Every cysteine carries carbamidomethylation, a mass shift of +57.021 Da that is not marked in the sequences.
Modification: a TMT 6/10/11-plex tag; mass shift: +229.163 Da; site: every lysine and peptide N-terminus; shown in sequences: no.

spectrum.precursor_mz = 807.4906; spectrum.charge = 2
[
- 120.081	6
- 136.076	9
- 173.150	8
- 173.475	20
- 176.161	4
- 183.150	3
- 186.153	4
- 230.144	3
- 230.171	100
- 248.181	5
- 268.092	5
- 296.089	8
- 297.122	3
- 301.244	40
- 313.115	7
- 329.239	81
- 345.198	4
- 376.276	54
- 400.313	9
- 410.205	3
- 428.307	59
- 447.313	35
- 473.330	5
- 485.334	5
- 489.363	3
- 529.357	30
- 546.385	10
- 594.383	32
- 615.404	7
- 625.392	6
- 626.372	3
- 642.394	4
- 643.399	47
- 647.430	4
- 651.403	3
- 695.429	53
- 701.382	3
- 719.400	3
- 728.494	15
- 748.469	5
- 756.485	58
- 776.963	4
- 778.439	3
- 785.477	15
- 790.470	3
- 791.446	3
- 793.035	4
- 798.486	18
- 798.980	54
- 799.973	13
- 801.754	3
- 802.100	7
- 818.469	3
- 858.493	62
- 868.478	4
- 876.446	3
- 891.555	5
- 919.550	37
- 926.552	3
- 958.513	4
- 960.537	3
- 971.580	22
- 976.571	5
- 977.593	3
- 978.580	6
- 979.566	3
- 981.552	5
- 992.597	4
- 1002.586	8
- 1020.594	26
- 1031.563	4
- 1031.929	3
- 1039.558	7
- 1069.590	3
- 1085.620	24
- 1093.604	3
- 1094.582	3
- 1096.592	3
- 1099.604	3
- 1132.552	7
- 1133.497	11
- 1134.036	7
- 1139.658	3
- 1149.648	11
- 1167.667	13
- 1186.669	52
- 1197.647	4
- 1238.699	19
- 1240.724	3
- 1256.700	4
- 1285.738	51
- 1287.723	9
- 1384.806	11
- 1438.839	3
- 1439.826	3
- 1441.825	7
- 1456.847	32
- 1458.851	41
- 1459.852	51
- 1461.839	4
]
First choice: VVTNLYTFAK [high, 99%]
Modifications: only the fixed ones; Molecular formula: C71[13C]8H126N14[15N]2O19; Calculated monoisotopic mass: 1612.9594 Da; Species: Chlamydomonas reinhardtii
Labelled peaks: {"120.081": "imm(F)", "136.076": "imm(Y)", "230.171": "intact tag", "301.244": "a1", "329.239": "b1", "376.276": "y1", "400.313": "a2", "428.307": "b2", "447.313": "y2", "529.357": "b3", "594.383": "y3", "615.404": "a4", "625.392": "b4-H2O", "626.372": "b4-NH3", "643.399": "b4", "695.429": "y4", "756.485": "b5", "798.486": "p-H2O²⁺", "798.980": "p-NH3²⁺", "858.493": "y5", "891.555": "a6", "919.550": "b6", "971.580": "y6", "992.597": "a7", "1002.586": "b7-H2O", "1020.594": "b7", "1085.620": "y7", "1149.648": "b8-H2O", "1167.667": "b8", "1186.669": "y8", "1238.699": "b9", "1285.738": "y9"}

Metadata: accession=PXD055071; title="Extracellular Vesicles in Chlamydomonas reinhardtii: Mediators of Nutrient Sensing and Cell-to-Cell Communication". The sample material stems from Chlamydomonas reinhardtii. Experimental condition: material: extracellular vesicles from culture medium. Digestion enzyme: trypsin. Tandem mass spectra were obtained on Orbitrap Fusion by means of HCD fragmentation.